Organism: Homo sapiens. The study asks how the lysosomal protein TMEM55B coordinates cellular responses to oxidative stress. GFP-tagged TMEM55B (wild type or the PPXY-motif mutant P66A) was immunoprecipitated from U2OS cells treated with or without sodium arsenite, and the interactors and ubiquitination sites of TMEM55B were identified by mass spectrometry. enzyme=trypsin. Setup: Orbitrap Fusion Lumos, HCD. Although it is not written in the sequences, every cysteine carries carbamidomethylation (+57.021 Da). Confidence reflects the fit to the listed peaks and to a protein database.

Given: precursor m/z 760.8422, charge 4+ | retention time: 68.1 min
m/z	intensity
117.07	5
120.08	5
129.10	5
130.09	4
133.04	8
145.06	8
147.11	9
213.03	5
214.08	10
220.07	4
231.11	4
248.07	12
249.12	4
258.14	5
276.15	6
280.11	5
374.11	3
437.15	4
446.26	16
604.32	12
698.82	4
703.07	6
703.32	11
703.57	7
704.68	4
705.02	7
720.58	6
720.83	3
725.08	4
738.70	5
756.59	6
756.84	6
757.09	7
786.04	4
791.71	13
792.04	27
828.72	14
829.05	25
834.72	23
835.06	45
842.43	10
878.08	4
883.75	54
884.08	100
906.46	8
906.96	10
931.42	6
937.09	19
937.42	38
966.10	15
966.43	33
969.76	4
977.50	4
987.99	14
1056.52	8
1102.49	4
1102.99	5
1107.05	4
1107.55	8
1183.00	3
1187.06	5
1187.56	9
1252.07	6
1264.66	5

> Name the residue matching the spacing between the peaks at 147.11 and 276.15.
Delta = 129.04; match: glutamate (E) (residue mass 129.04).

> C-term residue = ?
Lysine (K).

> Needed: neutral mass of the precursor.
Using (m/z − 1.00728) × 4, the mass is 3039.340 Da.

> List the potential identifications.
GSSCFECTHYQSFLEYREVVDGLEK, probability 99%

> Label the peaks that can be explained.
ion	m/z
y1	147.11
y2	276.15
y4	446.26
y10(2+)	604.32
y14(2+)	842.43
y15(2+)	906.46
y16(2+)	987.99
y17(2+)	1056.52
y17(3+)	704.68
y18(2+)	1107.05
y19(2+)	1187.06
y19(3+)	791.71
y20(3+)	834.72
y21(3+)	883.75
y22(3+)	937.09
y22(4+)	703.07
y23(3+)	966.10
b2	145.06
y1-H2O	129.10
y1-NH3	130.09
y2-H2O	258.14
b3-H2O	214.08
b4-H2O	374.11
a2	117.07
precursor-NH3(4+)	756.59
CFE internal	437.15
imm F	120.08
imm C(cam)	133.04
y22(4+) isotope	703.32
y22(4+) 2nd isotope	703.57
y17(3+) isotope	705.02
precursor-NH3(4+) isotope	756.84
precursor-NH3(4+) 2nd isotope	757.09
y19(3+) isotope	792.04
y20(3+) isotope	835.06
y21(3+) isotope	884.08
y15(2+) isotope	906.96
y22(3+) isotope	937.42
y23(3+) isotope	966.43
y18(2+) isotope	1107.55
y19(2+) isotope	1187.56